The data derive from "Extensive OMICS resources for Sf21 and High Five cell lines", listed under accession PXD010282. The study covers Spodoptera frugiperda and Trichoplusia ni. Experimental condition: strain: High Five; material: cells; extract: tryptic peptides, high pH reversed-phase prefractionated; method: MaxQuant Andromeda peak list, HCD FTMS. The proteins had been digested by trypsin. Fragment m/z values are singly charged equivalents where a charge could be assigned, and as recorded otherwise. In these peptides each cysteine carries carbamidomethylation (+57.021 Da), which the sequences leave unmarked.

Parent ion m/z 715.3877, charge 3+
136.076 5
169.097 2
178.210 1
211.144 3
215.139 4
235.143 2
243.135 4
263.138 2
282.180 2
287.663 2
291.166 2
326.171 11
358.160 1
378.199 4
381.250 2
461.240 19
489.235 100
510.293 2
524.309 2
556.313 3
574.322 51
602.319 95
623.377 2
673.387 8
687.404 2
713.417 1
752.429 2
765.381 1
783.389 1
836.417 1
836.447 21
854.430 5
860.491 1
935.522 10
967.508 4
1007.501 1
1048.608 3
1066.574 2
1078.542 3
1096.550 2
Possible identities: {"IEPALVEEGSALVYVPVSSGK": "99%"}
Formula: C97H158N22O32
Theoretical neutral mass: 2143.1413 Da
Cleavages seen: 11 of 20
Precursor neutral mass: 2143.141 Da
Order taken from the database: I1-E2, P3-L5, E8-A11, P16-V17, S19-K21
Explained peaks: y(3) +SGK 291.166; y(4) +S 378.199; y(6) +PV 574.322; y(6) 2+ 287.663; y(7) +V 673.387; y(8) +Y 836.447; y(9) +V 935.522; y(10) +L 1048.608; b(2) +IE 243.135; b(5) +PAL 524.309; b(6) +V 623.377; b(7) +E 752.429; b(11) 1096.550; y(6)-H2O 556.313; b(10)-H2O 1007.501; b(11)-H2O 1078.542; a(2) 215.139; int. PAL 282.180; int. VEE 358.160; int. PALV 381.250; int. PALVE 510.293; immonium Y 136.076